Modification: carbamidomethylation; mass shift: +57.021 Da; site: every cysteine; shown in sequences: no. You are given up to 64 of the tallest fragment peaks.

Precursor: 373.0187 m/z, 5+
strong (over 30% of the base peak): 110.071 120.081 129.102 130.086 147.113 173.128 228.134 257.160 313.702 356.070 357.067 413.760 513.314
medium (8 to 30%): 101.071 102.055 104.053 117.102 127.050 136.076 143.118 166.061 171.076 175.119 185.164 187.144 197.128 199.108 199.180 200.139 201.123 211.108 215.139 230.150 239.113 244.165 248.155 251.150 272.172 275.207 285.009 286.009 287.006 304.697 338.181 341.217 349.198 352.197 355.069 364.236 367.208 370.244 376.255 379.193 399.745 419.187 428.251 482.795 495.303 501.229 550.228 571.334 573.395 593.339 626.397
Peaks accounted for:
- 147.11: y1
- 275.21: y2
- 376.26: y3
- 513.31: y4
- 257.16: y4^2+
- 626.40: y5
- 313.70: y5^2+
- 370.24: y6^2+
- 413.76: y7^2+
- 228.13: b2
- 341.22: b3
- 129.10: y1-H2O
- 130.09: y1-NH3
- 495.30: y4-H2O
- 248.16: y4-H2O^2+
- 304.70: y5-H2O^2+
- 211.11: b2-NH3
- 200.14: a2
- 349.20: int. HTK-H2O
- 352.20: int. LHT
- 364.24: int. LLH
- 367.21: int. HTK
- 101.07: immonium Q
- 110.07: immonium H
Possible sequences:
  VQLLHTQNTSLIHTKK	firm, 99%
Modifications: none | Formula: C82H141N25O24 | Precursor mass error: -0.5 ppm | Bond coverage: 9 of 15 | Protein's organism: Homo sapiens | Order not fixed by the main ion series: V1-Q2, L4-T9

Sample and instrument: The sample originates from Homo sapiens. The proteins were cleaved with trypsin. Peptide fragmentation: HCD.